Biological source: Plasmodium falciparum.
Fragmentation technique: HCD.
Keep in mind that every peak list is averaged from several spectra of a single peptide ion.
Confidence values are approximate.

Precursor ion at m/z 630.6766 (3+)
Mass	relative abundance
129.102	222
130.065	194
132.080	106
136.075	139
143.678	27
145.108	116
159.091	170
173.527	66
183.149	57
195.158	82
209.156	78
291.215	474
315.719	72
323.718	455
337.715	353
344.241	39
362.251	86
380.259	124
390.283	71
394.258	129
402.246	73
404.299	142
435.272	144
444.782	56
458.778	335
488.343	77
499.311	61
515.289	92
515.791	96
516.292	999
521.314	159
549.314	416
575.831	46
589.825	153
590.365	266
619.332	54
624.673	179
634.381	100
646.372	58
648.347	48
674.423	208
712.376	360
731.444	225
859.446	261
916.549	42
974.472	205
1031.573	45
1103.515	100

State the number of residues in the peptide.
12 residues.

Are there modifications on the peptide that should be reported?
Yes, specifically an iTRAQ 4-plex tag on the N-terminus and an iTRAQ 4-plex tag on K1.

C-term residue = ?
That is arginine (R).

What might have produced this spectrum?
{"[iTRAQ4plex]-K[iTRAQ4plex]AWLEDFYNFIR": 0.99}

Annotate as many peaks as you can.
[(136.075, "imm Y"), (145.108, "tag ion"), (159.091, "imm W"), (209.156, "b1^2"), (337.715, "b3^2"), (394.258, "b4^2"), (435.272, "y3"), (458.778, "b5^2"), (488.343, "b2"), (516.292, "b6^2"), (549.314, "y4"), (589.825, "b7^2"), (624.673, "p-18^3"), (674.423, "b3"), (712.376, "y5"), (859.446, "y6"), (916.549, "b5"), (974.472, "y7"), (1031.573, "b6"), (1103.515, "y8")]

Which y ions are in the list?
y3, y4, y5, y6, y7 and y8.

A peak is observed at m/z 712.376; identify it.
The peak at m/z 712.376 is the ion y5, which here means the last 5 residues (YNFIR), charge 1+.

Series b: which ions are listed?
b1, b2, b3, b4, b5, b6 and b7.